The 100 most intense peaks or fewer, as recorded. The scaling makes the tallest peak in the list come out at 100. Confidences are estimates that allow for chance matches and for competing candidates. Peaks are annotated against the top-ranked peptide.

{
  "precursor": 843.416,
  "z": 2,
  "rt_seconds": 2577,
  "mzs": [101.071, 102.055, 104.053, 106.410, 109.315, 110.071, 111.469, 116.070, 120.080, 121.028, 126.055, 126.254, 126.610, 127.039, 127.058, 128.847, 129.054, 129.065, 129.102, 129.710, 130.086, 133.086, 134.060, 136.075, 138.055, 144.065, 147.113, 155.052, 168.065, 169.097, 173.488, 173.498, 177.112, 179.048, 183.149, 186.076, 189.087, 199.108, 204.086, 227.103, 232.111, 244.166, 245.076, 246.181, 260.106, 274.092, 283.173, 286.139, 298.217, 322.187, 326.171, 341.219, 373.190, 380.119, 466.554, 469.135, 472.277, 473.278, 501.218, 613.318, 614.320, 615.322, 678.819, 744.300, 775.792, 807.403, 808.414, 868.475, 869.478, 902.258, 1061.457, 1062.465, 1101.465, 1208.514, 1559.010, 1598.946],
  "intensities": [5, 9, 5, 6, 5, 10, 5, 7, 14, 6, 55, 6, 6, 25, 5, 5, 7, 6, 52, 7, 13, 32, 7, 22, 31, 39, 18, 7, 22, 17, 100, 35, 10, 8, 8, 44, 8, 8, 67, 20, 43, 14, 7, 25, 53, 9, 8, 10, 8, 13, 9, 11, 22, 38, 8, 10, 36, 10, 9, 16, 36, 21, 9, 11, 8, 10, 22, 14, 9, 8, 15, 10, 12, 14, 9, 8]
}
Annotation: 101.071 is imm. Q; 102.055 is imm. E; 104.053 is imm. M; 129.102 is y1-H2O; 130.086 is y1-NH3; 147.113 is y1; 232.111 is a2; 246.181 is y2; 260.106 is b2; 472.277 is y4; 473.278 is y4 13C; 868.475 is y8; 869.478 is y8 13C; 1101.465 is b9
Call: MQEDWKPADIPEVK
Confidence in the match: 0.90
PTMs: none; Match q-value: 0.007; Measured neutral mass: 1684.817 Da; Stretches of unproven order: M1-Q2, E3-K6, P7-D9, P11-E12

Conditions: Protease: trypsin. Fragmentation was carried out by HCD, with Orbitrap Fusion as the instrument.